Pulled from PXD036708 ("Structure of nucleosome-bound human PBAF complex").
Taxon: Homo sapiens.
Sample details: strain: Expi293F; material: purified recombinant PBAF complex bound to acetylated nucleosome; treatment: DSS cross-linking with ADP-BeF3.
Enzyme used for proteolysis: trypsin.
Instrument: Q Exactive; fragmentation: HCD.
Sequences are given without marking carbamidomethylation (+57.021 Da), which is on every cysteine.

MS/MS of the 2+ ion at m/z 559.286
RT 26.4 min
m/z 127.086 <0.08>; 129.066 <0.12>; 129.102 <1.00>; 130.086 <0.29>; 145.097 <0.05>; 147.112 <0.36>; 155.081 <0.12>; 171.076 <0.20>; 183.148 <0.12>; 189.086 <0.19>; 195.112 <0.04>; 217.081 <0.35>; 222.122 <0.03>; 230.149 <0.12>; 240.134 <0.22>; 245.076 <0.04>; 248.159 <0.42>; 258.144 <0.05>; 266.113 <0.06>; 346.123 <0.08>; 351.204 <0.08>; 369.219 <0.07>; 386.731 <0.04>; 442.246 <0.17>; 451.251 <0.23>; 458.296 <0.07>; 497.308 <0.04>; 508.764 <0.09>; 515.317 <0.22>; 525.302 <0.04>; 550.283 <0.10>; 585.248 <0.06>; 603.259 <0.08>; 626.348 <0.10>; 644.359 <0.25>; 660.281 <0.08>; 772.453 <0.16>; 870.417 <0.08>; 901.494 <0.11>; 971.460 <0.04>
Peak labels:
147.112	y1 +K
248.159	y2 +T
458.296	y4 +PI
515.317	y5 +G
644.359	y6 +E
772.453	y7 +K
386.731	y7++
901.494	y8 +E
451.251	y8++
508.764	y9++ +D
217.081	b2 +TD
346.123	b3 +E
603.259	b5 +KE
660.281	b6 +G
870.417	b8 +PI
971.460	b9 +T
129.102	y1-H2O
130.086	y1-NH3
230.149	y2-H2O
497.308	y5-H2O
626.348	y6-H2O
442.246	y8-H2O++
585.248	b5-H2O
189.086	a2
550.283	precursor-H2O++
127.086	int(GP-CO)
155.081	int(GP)
240.134	int(EK-H2O)
245.076	int(DE)
258.144	int(EK)
Best match: TDEKEGPITK 99%
Bonds covered: 8 of 9
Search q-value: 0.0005
Source protein: AT-rich interactive domain-containing protein 2 (ARID2, Q68CP9)
Location: 1757-1766
Organism: Homo sapiens
Specificity: one end was not made by the enzyme
Residues the ladder does not order: P7-I8